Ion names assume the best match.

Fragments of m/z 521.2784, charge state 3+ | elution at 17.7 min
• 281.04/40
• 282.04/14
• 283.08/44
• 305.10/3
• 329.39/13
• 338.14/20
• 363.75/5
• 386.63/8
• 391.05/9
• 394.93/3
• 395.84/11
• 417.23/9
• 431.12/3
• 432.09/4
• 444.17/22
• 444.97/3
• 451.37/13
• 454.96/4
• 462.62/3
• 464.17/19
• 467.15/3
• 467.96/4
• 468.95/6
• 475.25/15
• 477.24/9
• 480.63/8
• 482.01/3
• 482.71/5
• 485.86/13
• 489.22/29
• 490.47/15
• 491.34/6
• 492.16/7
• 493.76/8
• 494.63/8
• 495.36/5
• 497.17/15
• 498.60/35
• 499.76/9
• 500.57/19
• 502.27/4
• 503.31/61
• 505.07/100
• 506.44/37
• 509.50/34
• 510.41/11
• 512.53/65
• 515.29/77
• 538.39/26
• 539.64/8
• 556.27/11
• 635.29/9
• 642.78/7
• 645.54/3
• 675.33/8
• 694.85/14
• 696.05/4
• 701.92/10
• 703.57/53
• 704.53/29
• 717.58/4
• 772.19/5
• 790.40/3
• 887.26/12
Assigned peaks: 515.29 is parent-H2O+++, 512.53 is b6++, 506.44 is b2, 489.22 is b2-NH3, 538.39 is y2, 444.17 is b5++, 464.17 is y5++, 451.37 is y1, 556.27 is b7++, 395.84 is y4++, 635.29 is b3, 391.05 is y7+++, 675.33 is y3, 790.40 is y4
Proposed peptide: [TMTpro]-SNEHDHSK[TMTpro] (0.98)
Modified residues: a TMTpro tag on the N-terminus and a TMTpro tag on K8; Formula: C53[13C]14H106N16[15N]4O22; Explained intensity: 32%; Source protein: Peptidyl-prolyl cis-trans isomerase G (PPIG, Q13427); Residues the ladder does not order: none

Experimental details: The sample was obtained from Homo sapiens. The sample was digested using trypsin. The fragmentation method was CID, and the measurements were made on Orbitrap Fusion Lumos. Fragments were measured at unit resolution, so match them within 0.5 m/z.